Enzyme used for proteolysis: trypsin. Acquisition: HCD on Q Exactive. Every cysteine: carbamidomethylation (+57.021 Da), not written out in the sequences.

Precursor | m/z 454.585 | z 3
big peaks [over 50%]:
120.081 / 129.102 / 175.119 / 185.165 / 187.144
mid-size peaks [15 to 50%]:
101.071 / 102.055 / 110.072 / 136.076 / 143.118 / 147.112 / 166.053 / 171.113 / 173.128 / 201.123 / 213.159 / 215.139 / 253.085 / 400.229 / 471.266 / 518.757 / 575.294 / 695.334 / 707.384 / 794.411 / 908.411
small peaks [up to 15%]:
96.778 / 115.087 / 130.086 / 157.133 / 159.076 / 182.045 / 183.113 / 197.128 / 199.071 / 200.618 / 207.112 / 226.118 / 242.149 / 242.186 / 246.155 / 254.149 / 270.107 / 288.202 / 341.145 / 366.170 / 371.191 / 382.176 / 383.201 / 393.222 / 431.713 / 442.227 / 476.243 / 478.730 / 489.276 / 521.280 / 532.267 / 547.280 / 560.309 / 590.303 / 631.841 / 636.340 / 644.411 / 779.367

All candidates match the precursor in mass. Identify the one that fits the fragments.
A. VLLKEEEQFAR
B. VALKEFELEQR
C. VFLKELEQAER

A
Ion matches (b and y): 10 for A, 3 for B and 2 for C.

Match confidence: confident, 99%
Peaks accounted for: 175.119 [y1]; 246.155 [y2]; 393.222 [y3]; 521.280 [y4]; 779.367 [y6]; 908.411 [y7]; 518.757 [y8++]; 575.294 [y9++]; 631.841 [y10++]; 213.159 [b2]; 185.165 [a2]; 101.071 [Imm-Q]; 102.055 [Imm-E]; 120.081 [Imm-F]